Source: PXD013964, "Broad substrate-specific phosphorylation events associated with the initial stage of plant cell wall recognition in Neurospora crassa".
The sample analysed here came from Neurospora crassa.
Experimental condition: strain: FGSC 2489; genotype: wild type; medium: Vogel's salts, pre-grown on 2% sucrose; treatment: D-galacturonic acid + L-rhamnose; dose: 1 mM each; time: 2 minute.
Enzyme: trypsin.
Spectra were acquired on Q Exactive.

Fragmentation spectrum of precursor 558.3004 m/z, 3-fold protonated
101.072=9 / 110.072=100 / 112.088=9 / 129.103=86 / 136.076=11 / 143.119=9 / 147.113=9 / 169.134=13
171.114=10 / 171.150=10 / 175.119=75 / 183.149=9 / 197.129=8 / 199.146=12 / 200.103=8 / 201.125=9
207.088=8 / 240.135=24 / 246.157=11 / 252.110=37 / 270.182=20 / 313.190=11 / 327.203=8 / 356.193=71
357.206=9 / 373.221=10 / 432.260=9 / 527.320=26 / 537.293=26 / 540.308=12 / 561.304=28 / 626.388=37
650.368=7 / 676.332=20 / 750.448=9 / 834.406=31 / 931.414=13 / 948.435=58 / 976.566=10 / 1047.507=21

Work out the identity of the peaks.
R-NH3 immonium at 112.088, y1 at 175.119, b2-H2O at 240.135, int VVA at 270.182, int VVN at 313.190, y3 at 432.260, b5 at 527.320, y4 at 561.304, b6 at 626.388, y5 at 676.332, y7 at 834.406, y8-NH3 at 931.414, y8 at 948.435, y9 at 1047.507

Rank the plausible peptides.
{"KEVVAVVNGTDEKER": "high"}

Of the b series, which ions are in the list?
b5 and b6.

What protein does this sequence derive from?
Phospho-2-dehydro-3-deoxyheptonate aldolase (aro-7, Q7SCQ0), residues 54 to 68.

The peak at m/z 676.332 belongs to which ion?
The signal at m/z 676.332 corresponds to y5, namely the last 5 residues (DEKER), charge 1+.